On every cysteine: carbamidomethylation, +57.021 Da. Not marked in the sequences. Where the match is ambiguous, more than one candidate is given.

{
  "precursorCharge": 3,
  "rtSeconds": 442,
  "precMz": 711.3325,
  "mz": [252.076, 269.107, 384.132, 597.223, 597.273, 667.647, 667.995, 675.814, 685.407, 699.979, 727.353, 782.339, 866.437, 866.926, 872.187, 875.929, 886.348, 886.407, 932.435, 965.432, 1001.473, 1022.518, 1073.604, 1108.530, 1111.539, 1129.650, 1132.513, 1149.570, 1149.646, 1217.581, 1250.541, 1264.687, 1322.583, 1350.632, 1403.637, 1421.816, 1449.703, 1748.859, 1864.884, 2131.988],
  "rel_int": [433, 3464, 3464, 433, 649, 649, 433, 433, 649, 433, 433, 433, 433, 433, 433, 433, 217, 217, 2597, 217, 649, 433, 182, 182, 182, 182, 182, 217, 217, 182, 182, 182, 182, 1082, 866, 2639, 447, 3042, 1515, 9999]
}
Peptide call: MHDPTTVNSQGPDKGTQYR
Probability: 90%
Alternative assignments: -
Modified residues: none; Theoretical neutral mass: 2130.9753 Da; Precursor error: +0.2 ppm; Intensity explained: 40%; Bond coverage: 6 of 18; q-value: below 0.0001; Precursor neutral mass: 2130.976 Da; Order taken from the database: P4-T6, N8-S9, Q10-R19
Annotated peaks:
- y10, 1149.570
- y12, 1350.632
- y12 2+, 675.814
- y13, 1449.703
- y16, 1748.859
- y17 2+, 932.435
- y18 3+, 667.647
- b2, 269.107
- b3, 384.132
- b7, 782.339
- b9-H2O, 965.432

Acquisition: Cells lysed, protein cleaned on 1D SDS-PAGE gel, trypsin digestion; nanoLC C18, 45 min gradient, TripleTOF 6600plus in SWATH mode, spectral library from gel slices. Sample details: organism: Schwanniomyces etchellsii; strain: CECT 11406; material: yeast cells. Proteolytic enzyme: trypsin. Measured on TripleTOF 6600+.